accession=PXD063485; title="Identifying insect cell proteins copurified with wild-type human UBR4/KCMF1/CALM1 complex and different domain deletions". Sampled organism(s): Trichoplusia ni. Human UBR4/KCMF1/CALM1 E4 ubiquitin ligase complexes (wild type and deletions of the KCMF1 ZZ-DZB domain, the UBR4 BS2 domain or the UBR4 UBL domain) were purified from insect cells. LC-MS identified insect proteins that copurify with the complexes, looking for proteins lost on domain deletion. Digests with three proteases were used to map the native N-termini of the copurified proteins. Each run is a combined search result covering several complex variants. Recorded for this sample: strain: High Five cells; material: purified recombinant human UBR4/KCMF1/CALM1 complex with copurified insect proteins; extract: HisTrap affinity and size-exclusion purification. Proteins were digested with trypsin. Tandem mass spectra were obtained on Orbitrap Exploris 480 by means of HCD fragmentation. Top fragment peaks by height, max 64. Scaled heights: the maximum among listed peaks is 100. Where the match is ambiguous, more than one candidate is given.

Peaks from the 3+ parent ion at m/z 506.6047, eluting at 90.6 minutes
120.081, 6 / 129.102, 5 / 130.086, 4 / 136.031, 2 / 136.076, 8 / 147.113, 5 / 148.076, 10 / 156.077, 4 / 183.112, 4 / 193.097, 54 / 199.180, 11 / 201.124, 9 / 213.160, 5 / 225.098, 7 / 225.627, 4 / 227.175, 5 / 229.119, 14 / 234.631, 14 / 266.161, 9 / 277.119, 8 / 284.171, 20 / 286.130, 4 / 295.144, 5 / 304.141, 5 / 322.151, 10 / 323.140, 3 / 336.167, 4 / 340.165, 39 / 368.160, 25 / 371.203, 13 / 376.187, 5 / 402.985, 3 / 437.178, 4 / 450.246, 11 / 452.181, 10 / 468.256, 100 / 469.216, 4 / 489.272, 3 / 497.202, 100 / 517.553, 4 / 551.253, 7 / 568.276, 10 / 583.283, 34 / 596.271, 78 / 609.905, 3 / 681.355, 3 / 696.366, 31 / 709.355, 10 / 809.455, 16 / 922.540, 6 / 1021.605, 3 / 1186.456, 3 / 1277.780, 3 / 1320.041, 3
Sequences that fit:
1) (cam)-YFEVILIDPSHK, 0.75
Assigned peaks:
120.08: immonium F
129.10: y1-18
130.09: y1-17
136.08: immonium Y
147.11: y1
193.10: a1
199.18: int(IL-28)
201.12: int(EV-28)
213.16: int(VI)
225.10: int(SH)
225.63: y4-18^2
227.18: int(IL)
229.12: int(EV)
234.63: y4^2
266.16: y2-18
277.12: int(FE)
284.17: y2
304.14: int(PSH-18)
322.15: int(PSH)
340.17: a2
368.16: b2
371.20: y3
376.19: int(FEV)
437.18: int(DPSH)
450.25: y4-18
468.26: y4
489.27: int(FEVI)
497.20: b3
568.28: a4
583.28: y5
596.27: b4
681.36: a5
696.37: y6
709.36: b5
809.46: y7
922.54: y8
1021.61: y9